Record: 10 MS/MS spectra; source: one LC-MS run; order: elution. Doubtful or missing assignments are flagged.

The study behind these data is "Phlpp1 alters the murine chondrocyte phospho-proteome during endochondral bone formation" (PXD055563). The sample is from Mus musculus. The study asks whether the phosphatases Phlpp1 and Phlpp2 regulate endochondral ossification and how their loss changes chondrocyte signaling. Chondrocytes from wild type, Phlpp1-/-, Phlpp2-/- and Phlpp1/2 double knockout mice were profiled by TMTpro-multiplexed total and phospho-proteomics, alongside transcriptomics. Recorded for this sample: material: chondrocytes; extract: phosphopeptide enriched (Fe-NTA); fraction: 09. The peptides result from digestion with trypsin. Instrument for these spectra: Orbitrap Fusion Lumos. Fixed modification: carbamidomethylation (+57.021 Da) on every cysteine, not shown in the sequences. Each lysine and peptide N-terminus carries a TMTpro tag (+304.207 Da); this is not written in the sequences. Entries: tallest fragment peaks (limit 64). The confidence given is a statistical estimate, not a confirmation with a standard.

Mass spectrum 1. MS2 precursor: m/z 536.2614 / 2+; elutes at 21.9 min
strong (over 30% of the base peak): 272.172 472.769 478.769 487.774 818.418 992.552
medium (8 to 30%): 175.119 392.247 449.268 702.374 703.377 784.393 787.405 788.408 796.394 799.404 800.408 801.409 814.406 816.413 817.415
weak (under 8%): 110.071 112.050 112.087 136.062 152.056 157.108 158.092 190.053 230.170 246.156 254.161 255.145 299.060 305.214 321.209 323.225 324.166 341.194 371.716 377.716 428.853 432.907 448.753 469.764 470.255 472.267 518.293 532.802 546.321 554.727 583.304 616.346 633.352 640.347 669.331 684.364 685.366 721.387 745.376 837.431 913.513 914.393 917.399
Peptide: SGPSS[+79.9663]PR
Conf.: very high
Mods: phosphorylation on S5; From protein: Pleckstrin homology domain-containing family H member 2 (Plekhh2, Q8C115); Residues: 644-650; Residues whose order the peaks leave open: none
Peak labels: 175.119 (y1 +R); 272.172 (y2 +P); 392.247 (b1 +S); 449.268 (b2 +G); 546.321 (b3 +P); 633.352 (b4 +S); 157.108 (y1-H2O); 158.092 (y1-NH3); 254.161 (y2-H2O); 255.145 (y2-NH3); 341.194 (y3-H3PO4); 702.374 (b5-H3PO4); 112.087 (Imm-R-NH3); 305.214 (cleaved tag)

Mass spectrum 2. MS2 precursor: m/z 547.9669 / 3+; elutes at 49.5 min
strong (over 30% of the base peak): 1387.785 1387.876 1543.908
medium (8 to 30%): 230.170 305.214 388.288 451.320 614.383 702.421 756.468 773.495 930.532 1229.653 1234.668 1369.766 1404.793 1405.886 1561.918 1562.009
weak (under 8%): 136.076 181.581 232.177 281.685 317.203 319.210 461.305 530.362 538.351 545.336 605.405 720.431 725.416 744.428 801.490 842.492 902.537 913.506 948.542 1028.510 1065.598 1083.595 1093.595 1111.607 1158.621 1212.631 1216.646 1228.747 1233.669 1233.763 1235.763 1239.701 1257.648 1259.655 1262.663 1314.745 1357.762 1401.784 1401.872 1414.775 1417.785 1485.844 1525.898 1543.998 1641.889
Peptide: RTAS[+79.9663]VEYK
Conf.: very high
Mods: phosphorylation on S4; From protein: Sphingomyelin phosphodiesterase 3 (Smpd3, Q9JJY3); Residues: 205-212; Residues whose order the peaks leave open: R1-T2, V5-E6
Peak labels: 451.320 (y1 +K); 614.383 (y2 +Y); 842.492 (y4 +VE); 281.685 (b2++ +RT); 317.203 (b3++ +A); 1028.510 (b6 +S[+79.9663]VE); 725.416 (y3-H2O); 1083.595 (y7-H3PO4); 545.336 (b2-NH3); 702.421 (b4-H3PO4); 801.490 (b5-H3PO4); 930.532 (b6-H3PO4); 1093.595 (b7-H3PO4); 605.405 (a3); 1641.889 (precursor); 136.076 (Imm-Y); 305.214 (cleaved tag)

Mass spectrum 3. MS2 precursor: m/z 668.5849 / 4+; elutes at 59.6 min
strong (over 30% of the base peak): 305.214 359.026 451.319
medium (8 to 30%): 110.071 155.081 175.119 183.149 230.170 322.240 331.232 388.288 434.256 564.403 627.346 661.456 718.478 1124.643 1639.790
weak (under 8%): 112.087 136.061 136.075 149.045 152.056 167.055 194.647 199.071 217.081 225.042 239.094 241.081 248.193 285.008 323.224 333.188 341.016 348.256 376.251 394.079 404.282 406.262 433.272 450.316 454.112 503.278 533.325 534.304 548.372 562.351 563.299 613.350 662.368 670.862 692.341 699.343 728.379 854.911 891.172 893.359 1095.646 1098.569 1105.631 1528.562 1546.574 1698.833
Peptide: EEEKESDS[+79.9663]DSEGPIK
Conf.: moderate
Alternatives: EEEKESDSDS[+79.9663]EGPIK - very low
From protein: Phosphatase and actin regulator 4 (Phactr4, Q501J7); Residues: 498-512
Peak labels (best match): 451.319 (y1 +K); 564.403 (y2 +I); 661.456 (y3 +P); 331.232 (y3++); 718.478 (y4 +G); 434.256 (b1 +E); 563.299 (b2 +E); 692.341 (b3 +E); 1124.643 (b4 +K); 627.346 (b5++ +E); 670.862 (b6++ +S); 728.379 (b7++ +D); 1639.790 (b9-H3PO4); 406.262 (a1); 155.081 (GP internal); 199.071 (ES-H2O internal); 217.081 (ES internal); 562.351 (EK internal); 305.214 (cleaved tag)

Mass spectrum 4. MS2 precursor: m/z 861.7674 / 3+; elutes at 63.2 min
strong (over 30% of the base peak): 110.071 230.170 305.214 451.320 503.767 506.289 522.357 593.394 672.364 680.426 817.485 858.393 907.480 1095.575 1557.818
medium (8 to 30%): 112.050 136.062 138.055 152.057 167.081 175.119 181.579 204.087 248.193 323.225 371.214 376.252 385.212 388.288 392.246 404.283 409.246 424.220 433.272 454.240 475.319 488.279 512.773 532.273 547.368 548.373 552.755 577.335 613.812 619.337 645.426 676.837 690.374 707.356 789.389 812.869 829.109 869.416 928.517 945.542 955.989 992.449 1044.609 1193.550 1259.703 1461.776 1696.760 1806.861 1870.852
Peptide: SNPS[+79.9663]PPSAAMGSAVQHSAAK
Conf.: high
Alternatives: SNPSPPS[+79.9663]AAMGSAVQHSAAK - very low
Mods: phosphorylation on S4; From protein: Nuclear pore complex protein Nup214 (Nup214, Q80U93); Residues: 1136-1155; Residues whose order the peaks leave open: P3-S4, P5-A8, G11-A13
Peak labels (best match): 451.320 (y1 +K); 522.357 (y2 +A); 593.394 (y3 +A); 680.426 (y4 +S); 817.485 (y5 +H); 409.246 (y5++); 945.542 (y6 +Q); 1044.609 (y7 +V); 1259.703 (y10 +GSA); 1461.776 (y12 +AM); 907.480 (y16++); 392.246 (b1 +S); 506.289 (b2 +N); 1193.550 (b9); 928.517 (y6-NH3); 488.279 (b2-H2O); 672.364 (b4-H3PO4); 1095.575 (b9-H3PO4); 829.109 (precursor-H3PO4+++); 424.220 (PPSAA internal); 110.071 (Imm-H); 305.214 (cleaved tag)

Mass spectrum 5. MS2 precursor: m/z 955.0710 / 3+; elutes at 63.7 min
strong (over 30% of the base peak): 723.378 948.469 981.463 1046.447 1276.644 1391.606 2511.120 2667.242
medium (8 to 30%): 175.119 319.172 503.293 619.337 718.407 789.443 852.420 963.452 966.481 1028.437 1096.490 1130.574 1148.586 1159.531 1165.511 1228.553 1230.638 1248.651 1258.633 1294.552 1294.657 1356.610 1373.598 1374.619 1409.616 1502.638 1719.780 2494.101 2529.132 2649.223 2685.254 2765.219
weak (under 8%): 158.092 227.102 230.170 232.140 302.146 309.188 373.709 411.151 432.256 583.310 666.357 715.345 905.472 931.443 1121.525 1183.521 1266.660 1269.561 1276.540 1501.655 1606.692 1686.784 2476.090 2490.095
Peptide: SRS[+79.9663]ESDLSQPES[+79.9663]DEEGYALSGR
Conf.: moderate
Alternatives: S[+79.9663]RSESDLSQPES[+79.9663]DEEGYALSGR - very low
From protein: HECT-type E3 ubiquitin transferase (Herc1, E9PZP8); Residues: 1510-1531
Peak labels (best match): 175.119 (y1 +R); 232.140 (y2 +G); 319.172 (y3 +S); 432.256 (y4 +L); 503.293 (y5 +A); 666.357 (y6 +Y); 723.378 (y7 +G); 852.420 (y8 +E); 981.463 (y9 +E); 1096.490 (y10 +D); 715.345 (b3 +SRS[+79.9663]); 1046.447 (b6 +ESD); 1159.531 (b7 +L); 1374.619 (b9 +SQ); 158.092 (y1-NH3); 302.146 (y3-NH3); 963.452 (y9-H2O); 1165.511 (y11-H3PO4); 1294.552 (y12-H3PO4); 1391.606 (y13-H3PO4); 1606.692 (y15-H3PO4); 1719.780 (y16-H3PO4); 309.188 (b3-H3PO4++); 373.709 (b4-H3PO4++); 948.469 (b6-H3PO4); 1028.437 (b6-H2O); 1148.586 (b8-H3PO4); 1228.553 (b8-H2O); 1276.644 (b9-H3PO4); 1356.610 (b9-H2O); 227.102 (PE internal)

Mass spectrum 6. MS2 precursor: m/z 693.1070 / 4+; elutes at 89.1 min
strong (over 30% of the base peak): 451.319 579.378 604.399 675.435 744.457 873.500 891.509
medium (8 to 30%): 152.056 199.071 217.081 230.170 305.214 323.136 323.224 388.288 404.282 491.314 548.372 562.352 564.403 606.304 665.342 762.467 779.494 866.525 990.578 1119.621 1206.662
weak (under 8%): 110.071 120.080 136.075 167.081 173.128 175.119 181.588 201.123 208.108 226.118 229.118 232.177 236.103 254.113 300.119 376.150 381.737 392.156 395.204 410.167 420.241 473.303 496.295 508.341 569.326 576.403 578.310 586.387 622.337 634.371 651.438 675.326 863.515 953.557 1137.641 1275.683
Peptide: VSIASEVESTASS[+79.9663]PSSSSLQK
Conf.: moderate
Alternatives: VSIASEVESTAS[+79.9663]SPSSSSLQK - very low; VSIASEVEST[+79.9663]ASSPSSSSLQK - very low; VSIASEVES[+79.9663]TASSPSSSSLQK - very low
From protein: Copper-transporting ATPase 1 (Atp7a, Q64430); Residues: 345-365
Peak labels (best match): 451.319 (y1 +K); 579.378 (y2 +Q); 779.494 (y4 +SL); 866.525 (y5 +S); 953.557 (y6 +S); 1137.641 (y8 +PS); 569.326 (y8++); 404.282 (b1 +V); 491.314 (b2 +S); 604.399 (b3 +I); 675.435 (b4 +A); 762.467 (b5 +S); 891.509 (b6 +E); 990.578 (b7 +V); 1119.621 (b8 +E); 1206.662 (b9 +S); 562.352 (y2-NH3); 381.737 (y4-NH3++); 473.303 (b2-H2O); 586.387 (b3-H2O); 744.457 (b5-H2O); 873.500 (b6-H2O); 576.403 (a3); 863.515 (a6); 173.128 (SI-CO internal); 199.071 (SE-H2O internal); 201.123 (SI internal); 217.081 (SE internal); 229.118 (EV internal); 305.214 (cleaved tag)

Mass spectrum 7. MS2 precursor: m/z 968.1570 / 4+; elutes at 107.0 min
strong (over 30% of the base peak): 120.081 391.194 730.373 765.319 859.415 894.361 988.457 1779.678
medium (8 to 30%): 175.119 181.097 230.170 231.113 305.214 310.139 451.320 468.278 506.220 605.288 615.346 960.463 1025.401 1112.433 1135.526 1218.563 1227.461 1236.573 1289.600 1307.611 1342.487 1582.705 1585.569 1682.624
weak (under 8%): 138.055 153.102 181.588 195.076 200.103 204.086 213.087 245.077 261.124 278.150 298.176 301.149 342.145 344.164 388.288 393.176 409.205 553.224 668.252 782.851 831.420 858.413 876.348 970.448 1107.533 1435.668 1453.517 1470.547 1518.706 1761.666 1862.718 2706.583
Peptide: YFDEEFTAQM[+15.9949]ITIT[+79.9663]PPDQDDSMECVDSER
Conf.: high
Alternatives: YFDEEFTAQM[+15.9949]IT[+79.9663]ITPPDQDDSMECVDSER - very low
Mods: oxidation on M10 and phosphorylation on T14; From protein: RAC-alpha serine/threonine-protein kinase (Akt1, P31750); Residues: 437-465; Residues whose order the peaks leave open: I11-T14, S27-E28
Peak labels (best match): 175.119 (y1 +R); 391.194 (y3 +SE); 506.220 (y4 +D); 605.288 (y5 +V); 765.319 (y6 +C); 894.361 (y7 +E); 1025.401 (y8 +M); 1112.433 (y9 +S); 1227.461 (y10 +D); 1342.487 (y11 +D); 1470.547 (y12 +Q); 1585.569 (y13 +D); 1682.624 (y14 +P); 1779.678 (y15 +P); 468.278 (b1 +Y); 615.346 (b2 +F); 730.373 (b3 +D); 859.415 (b4 +E); 988.457 (b5 +E); 1135.526 (b6 +F); 1236.573 (b7 +T); 1307.611 (b8 +A); 1435.668 (b9 +Q); 1582.705 (b10 +M[+15.9949]); 876.348 (y7-H2O); 1453.517 (y12-NH3); 1761.666 (y15-H2O); 1862.718 (y16-H3PO4); 970.448 (b5-H2O); 1218.563 (b7-H2O); 1289.600 (b8-H2O); 1518.706 (b10-CH4SO); 831.420 (a4); 960.463 (a5); 1107.533 (a6); 200.103 (AQ internal); 213.087 (PD internal); 245.077 (DE internal); 261.124 (M[+15.9949]I internal); 301.149 (TAQ internal); 310.139 (PPD internal); 553.224 (PPDQD internal); 668.252 (PPDQDD internal); 120.081 (Imm-F); 305.214 (cleaved tag)

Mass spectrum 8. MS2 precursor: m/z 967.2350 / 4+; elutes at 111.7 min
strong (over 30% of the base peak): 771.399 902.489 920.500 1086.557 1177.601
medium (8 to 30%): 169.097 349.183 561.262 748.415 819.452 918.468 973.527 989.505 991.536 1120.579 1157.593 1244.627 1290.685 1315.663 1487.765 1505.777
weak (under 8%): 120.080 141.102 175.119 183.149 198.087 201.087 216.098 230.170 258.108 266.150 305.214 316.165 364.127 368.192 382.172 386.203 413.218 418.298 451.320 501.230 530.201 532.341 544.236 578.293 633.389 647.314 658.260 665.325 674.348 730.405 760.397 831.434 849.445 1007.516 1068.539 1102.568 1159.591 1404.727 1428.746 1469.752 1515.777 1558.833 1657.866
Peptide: LNTDATAEGLNTVAPVS[+79.9663]PSQSLASAPAFPIPDSSR
Conf.: low
Alternatives: LNTDATAEGLNTVAPVSPS[+79.9663]QSLASAPAFPIPDSSR - very low; LNTDATAEGLNT[+79.9663]VAPVSPSQSLASAPAFPIPDSSR - very low
Peak labels (best match): 175.119 (y1 +R); 349.183 (y3 +SS); 561.262 (y5 +PD); 674.348 (y6 +I); 771.399 (y7 +P); 386.203 (y7++); 918.468 (y8 +F); 989.505 (y9 +A); 1086.557 (y10 +P); 1157.593 (y11 +A); 1244.627 (y12 +S); 1315.663 (y13 +A); 1428.746 (y14 +L); 1515.777 (y15 +S); 418.298 (b1 +L); 532.341 (b2 +N); 633.389 (b3 +T); 748.415 (b4 +D); 819.452 (b5 +A); 920.500 (b6 +T); 991.536 (b7 +A); 1120.579 (b8 +E); 1177.601 (b9 +G); 1290.685 (b10 +L); 1404.727 (b11 +N); 1505.777 (b12 +T); 544.236 (y5-NH3); 1068.539 (y10-H2O); 730.405 (b4-H2O); 902.489 (b6-H2O); 973.527 (b7-H2O); 1102.568 (b8-H2O); 1159.591 (b9-H2O); 1487.765 (b12-H2O); 1657.866 (b14-H2O); 141.102 (AP-CO internal); 169.097 (AP internal); 198.087 (NT-H2O internal); 201.087 (AE internal); 216.098 (NT internal); 258.108 (AEG internal); 316.165 (PAF internal); 364.127 (PVS[+79.9663] internal); 413.218 (PAFP internal); 120.080 (Imm-F); 305.214 (cleaved tag)

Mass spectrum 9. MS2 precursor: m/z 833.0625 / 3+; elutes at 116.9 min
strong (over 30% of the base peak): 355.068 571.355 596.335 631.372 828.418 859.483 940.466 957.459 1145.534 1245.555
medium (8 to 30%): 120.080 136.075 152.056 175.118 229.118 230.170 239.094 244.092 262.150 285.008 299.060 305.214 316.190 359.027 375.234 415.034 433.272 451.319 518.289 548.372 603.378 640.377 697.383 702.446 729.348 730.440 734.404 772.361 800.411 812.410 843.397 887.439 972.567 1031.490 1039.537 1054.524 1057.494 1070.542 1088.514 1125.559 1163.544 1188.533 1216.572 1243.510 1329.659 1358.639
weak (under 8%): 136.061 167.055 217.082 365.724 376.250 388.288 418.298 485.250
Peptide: SGS[+79.9663]IVELLAGGGSSCS[+79.9663]PVLSR
Conf.: moderate
Alternatives: S[+79.9663]GSIVELLAGGGSSCS[+79.9663]PVLSR - very low
From protein: Huntingtin (Htt, P42859); Residues: 396-416
Peak labels (best match): 175.118 (y1 +R); 262.150 (y2 +S); 375.234 (y3 +L); 571.355 (y5 +PV); 1243.510 (y12); 729.348 (b4); 828.418 (b5 +V); 957.459 (b6 +E); 1070.542 (b7 +L); 640.377 (y6-H3PO4); 887.439 (y8-H3PO4); 1031.490 (y10-H3PO4); 1088.514 (y11-H3PO4); 1145.534 (y12-H3PO4); 1216.572 (y13-H3PO4); 1329.659 (y14-H3PO4); 518.289 (b3-H3PO4); 631.372 (b4-H3PO4); 730.440 (b5-H3PO4); 859.483 (b6-H3PO4); 972.567 (b7-H3PO4); 229.118 (VE internal); 305.214 (cleaved tag)

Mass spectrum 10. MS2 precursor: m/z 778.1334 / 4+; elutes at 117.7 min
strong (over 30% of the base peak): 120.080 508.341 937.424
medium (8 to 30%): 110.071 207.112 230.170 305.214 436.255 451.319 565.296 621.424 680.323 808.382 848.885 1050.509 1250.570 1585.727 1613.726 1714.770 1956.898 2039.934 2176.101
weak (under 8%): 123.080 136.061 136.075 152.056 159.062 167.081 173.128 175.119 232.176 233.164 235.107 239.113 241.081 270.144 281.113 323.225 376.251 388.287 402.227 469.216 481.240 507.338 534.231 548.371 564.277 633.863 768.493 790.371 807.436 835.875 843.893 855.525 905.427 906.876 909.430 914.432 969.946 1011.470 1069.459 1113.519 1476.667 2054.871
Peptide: MEDQELMS[+79.9663]PEHTLETVSFLGK
Conf.: very high
Mods: phosphorylation on S8; From protein: Nestin (Nes, Q6P5H2); Residues: 616-636; Residues whose order the peaks leave open: M7-T12, L13-E14, T15-V16
Peak labels: 451.319 (y1 +K); 508.341 (y2 +G); 621.424 (y3 +L); 768.493 (y4 +F); 855.525 (y5 +S); 436.255 (b1 +M); 565.296 (b2 +E); 680.323 (b3 +D); 808.382 (b4 +Q); 937.424 (b5 +E); 1050.509 (b6 +L); 906.876 (b12++); 2054.871 (b14 +LE); 790.371 (b4-H2O); 1250.570 (b8-H3PO4); 1476.667 (b10-H3PO4); 1613.726 (b11-H3PO4); 1714.770 (b12-H3PO4); 914.432 (b13-H3PO4++); 1956.898 (b14-H3PO4); 1069.459 (b15-H2O++); 909.430 (a5); 207.112 (SF-CO internal); 235.107 (SF internal); 239.113 (HT internal); 481.240 (EHTL internal); 110.071 (Imm-H); 120.080 (Imm-F); 305.214 (cleaved tag)